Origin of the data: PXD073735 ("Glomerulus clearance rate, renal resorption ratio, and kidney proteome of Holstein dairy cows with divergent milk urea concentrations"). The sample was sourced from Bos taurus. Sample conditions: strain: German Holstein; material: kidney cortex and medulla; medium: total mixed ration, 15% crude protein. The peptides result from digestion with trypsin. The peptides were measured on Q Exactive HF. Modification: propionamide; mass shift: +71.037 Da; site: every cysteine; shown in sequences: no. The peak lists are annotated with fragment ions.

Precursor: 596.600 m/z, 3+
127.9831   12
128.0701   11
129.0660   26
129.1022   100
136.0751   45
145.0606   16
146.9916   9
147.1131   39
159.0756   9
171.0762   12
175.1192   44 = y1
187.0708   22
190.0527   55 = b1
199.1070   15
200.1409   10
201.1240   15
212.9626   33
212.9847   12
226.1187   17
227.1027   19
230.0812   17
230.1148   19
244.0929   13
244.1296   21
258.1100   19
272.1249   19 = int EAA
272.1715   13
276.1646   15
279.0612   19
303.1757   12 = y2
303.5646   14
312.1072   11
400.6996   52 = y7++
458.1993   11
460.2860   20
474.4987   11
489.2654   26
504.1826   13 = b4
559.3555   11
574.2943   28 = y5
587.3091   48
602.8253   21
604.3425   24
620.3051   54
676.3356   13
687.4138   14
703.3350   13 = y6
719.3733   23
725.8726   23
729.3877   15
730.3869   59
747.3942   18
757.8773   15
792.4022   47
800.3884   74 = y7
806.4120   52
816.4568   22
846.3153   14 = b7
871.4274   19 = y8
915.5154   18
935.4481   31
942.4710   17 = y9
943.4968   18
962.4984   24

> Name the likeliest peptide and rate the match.
[Acetyl]-M[Oxidation]QDAENVAAPEAAEQR (99%)